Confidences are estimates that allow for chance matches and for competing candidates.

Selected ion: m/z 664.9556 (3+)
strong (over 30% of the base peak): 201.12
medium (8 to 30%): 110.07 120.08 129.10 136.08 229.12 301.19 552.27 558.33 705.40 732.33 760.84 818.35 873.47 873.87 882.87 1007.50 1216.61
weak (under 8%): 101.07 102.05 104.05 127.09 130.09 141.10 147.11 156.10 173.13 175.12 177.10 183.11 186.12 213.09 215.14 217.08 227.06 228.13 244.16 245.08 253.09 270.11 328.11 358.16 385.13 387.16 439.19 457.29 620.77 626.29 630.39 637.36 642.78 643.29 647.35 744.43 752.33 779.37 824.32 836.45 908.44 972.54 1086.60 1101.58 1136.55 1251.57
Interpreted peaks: 147.11 y1 +K, 301.19 y3 +PG, 457.29 y4 +R, 558.33 y5 +T, 705.40 y6 +F, 836.45 y7 +M, 1007.50 y9 +GN, 1136.55 y10 +E, 1251.57 y11 +D, 626.29 y11 2+, 732.33 y13 2+ +PD, 760.84 y14 2+ +G, 818.35 y15 2+ +D, 882.87 y16 2+ +E, 229.12 b2 +DI, 358.16 b3 +E, 129.10 y1-H2O, 130.09 y1-NH3, 186.12 y2-H2O, 752.33 y14-NH3 2+, 873.87 y16-H2O 2+, 201.12 a2, 213.09 internal PD, 217.08 internal ED-CO, 227.06 internal ED-H2O, 245.08 internal ED, 270.11 internal DGP, 328.11 internal PDD, 385.13 internal DGPD, 102.05 immonium E, 104.05 immonium M, 120.08 immonium F
ID: DIEDGPDDEGNMFTRPGK
How sure: 99%
PTMs: none; Formula: C82H125N23O33S; Precursor error: -4.1 ppm; Cleavages seen: 13 of 17; Protein: Cytochrome c1, heme protein, mitochondrial (LOC116293115, A0A6P8HN16); Position in protein: 134-151; Residues the ladder does not order: D1-I2, P6-D7, G10-N11, P16-G17

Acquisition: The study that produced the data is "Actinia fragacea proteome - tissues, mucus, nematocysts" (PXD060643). Material from Actinia fragacea was analysed. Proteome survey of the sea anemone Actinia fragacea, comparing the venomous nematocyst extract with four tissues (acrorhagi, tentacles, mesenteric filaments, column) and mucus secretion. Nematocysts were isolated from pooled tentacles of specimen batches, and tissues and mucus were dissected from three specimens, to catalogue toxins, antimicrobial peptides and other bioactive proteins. Recorded for this sample: extract: SDT buffer protein extract, trypsin digest. Digestion: trypsin. Fragment spectra were generated by HCD and measured on Q Exactive HF.